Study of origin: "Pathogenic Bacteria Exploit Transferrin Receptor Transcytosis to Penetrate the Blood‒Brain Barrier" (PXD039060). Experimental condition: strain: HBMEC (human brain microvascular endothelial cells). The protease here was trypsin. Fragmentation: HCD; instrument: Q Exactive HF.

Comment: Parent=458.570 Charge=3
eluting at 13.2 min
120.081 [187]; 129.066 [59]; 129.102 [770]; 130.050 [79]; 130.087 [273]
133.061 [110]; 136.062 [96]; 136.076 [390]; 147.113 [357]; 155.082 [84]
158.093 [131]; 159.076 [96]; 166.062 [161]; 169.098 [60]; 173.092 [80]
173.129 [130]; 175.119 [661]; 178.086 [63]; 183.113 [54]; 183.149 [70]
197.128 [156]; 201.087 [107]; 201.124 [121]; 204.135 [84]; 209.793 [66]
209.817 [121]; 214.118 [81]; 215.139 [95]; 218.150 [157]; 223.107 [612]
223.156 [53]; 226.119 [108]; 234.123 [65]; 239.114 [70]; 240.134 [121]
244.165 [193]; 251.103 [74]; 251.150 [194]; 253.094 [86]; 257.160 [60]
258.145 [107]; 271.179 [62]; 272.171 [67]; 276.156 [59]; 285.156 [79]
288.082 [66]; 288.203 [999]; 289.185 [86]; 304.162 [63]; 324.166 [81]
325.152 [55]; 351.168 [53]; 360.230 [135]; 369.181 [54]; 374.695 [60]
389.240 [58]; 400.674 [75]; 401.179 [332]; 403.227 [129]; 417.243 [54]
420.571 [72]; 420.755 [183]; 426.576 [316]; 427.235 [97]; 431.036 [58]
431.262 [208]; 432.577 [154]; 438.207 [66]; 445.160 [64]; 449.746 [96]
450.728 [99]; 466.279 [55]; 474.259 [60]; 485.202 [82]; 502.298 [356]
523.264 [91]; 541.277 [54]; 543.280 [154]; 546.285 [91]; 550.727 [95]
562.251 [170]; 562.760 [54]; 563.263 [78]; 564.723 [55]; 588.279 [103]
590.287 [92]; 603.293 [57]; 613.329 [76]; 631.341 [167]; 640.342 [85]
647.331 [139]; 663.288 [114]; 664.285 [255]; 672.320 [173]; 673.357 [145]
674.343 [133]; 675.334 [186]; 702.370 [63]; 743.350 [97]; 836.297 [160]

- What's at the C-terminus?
  Lysine, symbol K.

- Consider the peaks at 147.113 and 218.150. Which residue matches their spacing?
  Subtraction gives 71.037, which matches the residue mass of alanine (A) (71.037).

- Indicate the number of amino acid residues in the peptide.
  It has 14 residues.

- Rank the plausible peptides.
  KVAEDEAEAAAAAK
Confidence: 0.99

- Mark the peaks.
  147.11: y1; 218.15: y2; 289.19: y3; 360.23: y4; 431.26: y5; 502.30: y6; 631.34: y7; 702.37: y8; 543.28: b5; 672.32: b6; 743.35: b7; 129.10: y1-H2O; 130.09: y1-NH3; 201.12: y2-NH3; 271.18: y3-H2O; 613.33: y7-H2O

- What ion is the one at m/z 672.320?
  m/z 672.320 is labelled b6, which refers to the first 6 residues (KVAEDE), charge 1+.

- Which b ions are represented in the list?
  b5, b6 and b7.

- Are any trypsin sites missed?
  Missed cleavage count: 1; located after K1.